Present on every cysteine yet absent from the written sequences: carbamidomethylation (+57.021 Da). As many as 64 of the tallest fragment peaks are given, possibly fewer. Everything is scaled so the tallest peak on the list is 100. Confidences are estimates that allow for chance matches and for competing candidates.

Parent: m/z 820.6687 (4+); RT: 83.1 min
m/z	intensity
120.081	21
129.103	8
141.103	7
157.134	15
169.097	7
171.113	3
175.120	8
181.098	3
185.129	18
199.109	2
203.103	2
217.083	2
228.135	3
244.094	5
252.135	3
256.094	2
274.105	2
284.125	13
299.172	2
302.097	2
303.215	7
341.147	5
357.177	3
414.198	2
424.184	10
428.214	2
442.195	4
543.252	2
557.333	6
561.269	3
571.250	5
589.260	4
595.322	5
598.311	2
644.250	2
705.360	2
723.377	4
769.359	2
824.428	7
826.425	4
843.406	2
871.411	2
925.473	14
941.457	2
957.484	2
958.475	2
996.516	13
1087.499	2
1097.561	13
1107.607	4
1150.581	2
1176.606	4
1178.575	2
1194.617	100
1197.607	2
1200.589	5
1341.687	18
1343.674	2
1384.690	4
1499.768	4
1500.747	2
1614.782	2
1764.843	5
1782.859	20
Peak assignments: 120.081 (imm. F), 141.103 (int PA-CO), 157.134 (a(2)), 169.097 (int PA), 175.120 (y(1)), 185.129 (b(2)), 199.109 (y(4)+++), 203.103 (int TT), 217.083 (int SE), 228.135 (int IN), 244.094 (int NE), 256.094 (int DGT-H2O), 274.105 (int DGT), 284.125 (int PAD), 299.172 (int AIN), 302.097 (int EGD), 303.215 (y(2)), 341.147 (int PADG), 357.177 (int INE), 414.198 (int INEG), 428.214 (int AINE), 442.195 (int PADGT), 589.260 (int PADGTF), 595.322 (y(4)), 598.311 (b(6)), 705.360 (y(5)-H2O), 723.377 (y(5)), 824.428 (y(6)), 843.406 (y(15)++), 925.473 (y(7)), 941.457 (b(9)), 996.516 (y(8)), 1097.561 (y(9)), 1176.606 (y(10)-H2O), 1194.617 (y(10)), 1341.687 (y(11)), 1384.690 (b(13)), 1499.768 (y(13)), 1614.782 (y(14)), 1764.843 (y(16)-H2O), 1782.859 (y(16))
Rank 1: IAINEGDEVKVSEIPADGTFPTATTQYEKR
Match confidence: high
Modified residues: none
Molecular formula: C143H227N37O51
Calculated monoisotopic mass: 3278.6307 Da
Share of listed intensity explained: 82%
Bond coverage: 18 of 29
Observed mass: 3278.646 Da
Order taken from the database: I1-A2, I3-G6, D7-V9, K10-E13, G18-T19, Y27-E28

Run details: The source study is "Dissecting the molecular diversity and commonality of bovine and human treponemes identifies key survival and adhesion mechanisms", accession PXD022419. Sample conditions: organism: Treponema sp. T19; material: cell pellet. Enzyme used for proteolysis: trypsin. The measurements were made on Q Exactive.